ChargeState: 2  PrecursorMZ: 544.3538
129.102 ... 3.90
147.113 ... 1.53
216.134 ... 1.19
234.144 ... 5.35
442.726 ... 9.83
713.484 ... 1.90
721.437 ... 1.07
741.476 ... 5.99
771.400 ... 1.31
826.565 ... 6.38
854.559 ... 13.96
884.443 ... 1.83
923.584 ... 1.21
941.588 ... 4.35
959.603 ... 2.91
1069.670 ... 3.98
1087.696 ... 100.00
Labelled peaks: 147.113 y1, 234.144 y2, 959.603 y8, 741.476 b6, 854.559 b7, 941.588 b8, 129.102 y1-H2O, 216.134 y2-H2O, 923.584 b8-H2O, 713.484 a6, 826.565 a7, 1087.696 prec
Top candidate: KVRFPLISK
How sure: 99%
Mods: none
Chemical formula: C52H90N14O11
Theoretical neutral mass: 1086.6913 Da
Share of listed intensity explained: 89%
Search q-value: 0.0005
From protein: Kelch-like protein 7 (KLHL7, Q8IXQ5)
Protein's organism: Homo sapiens
Order taken from the database: V2-L6

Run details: Organism: Homo sapiens. The sample: strain: Jurkat; material: cells; health: T-cell acute lymphoblastic leukemia; treatment: lysis with Triton X-100; dose: 0.113% (w/v); detergent concentration: high relative to critical micelle concentration; extract: HLA class I immunoprecipitation (W6/32); fraction: pooled odd fractions. The samples were not digested with a protease. Instrument: Orbitrap Fusion Lumos.